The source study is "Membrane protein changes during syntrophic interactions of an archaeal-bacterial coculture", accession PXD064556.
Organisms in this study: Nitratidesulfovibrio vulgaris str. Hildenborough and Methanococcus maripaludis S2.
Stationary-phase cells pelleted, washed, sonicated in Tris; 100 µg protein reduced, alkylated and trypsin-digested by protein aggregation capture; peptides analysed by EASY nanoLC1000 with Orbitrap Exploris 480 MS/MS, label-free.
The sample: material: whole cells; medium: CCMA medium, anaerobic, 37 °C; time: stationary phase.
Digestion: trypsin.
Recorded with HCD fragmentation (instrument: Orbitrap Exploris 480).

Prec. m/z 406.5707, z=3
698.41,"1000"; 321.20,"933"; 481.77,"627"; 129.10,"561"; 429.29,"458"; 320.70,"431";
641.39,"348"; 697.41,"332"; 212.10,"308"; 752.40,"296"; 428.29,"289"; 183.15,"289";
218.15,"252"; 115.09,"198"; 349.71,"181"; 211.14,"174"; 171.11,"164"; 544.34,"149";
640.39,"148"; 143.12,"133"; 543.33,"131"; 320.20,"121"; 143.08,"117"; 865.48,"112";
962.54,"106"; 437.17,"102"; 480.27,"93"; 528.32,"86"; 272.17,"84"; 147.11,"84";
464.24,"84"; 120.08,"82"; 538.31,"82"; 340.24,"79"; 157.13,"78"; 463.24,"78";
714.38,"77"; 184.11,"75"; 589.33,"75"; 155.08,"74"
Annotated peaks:
115.09: a(2)
129.10: y(1)-H2O
143.08: b(2)
147.11: y(1)
481.77: y(8)^2
538.31: y(9)^2
589.33: y(5)
752.40: y(6)
865.48: y(7)
962.54: y(8)
Best match: AALPIYKEANK
Estimated probability: 0.98
Other possibilities: none close
Formula: C56H92N14O16
Calculated mass: 1216.6816 Da
Precursor mass error: +7.1 ppm
Protein: High-affinity branched chain amino acid ABC transporter, periplasmic branched chain amino acid-binding protein (DVU_0547, Q72EN0)
Location: 109-119
Organism: Nitratidesulfovibrio vulgaris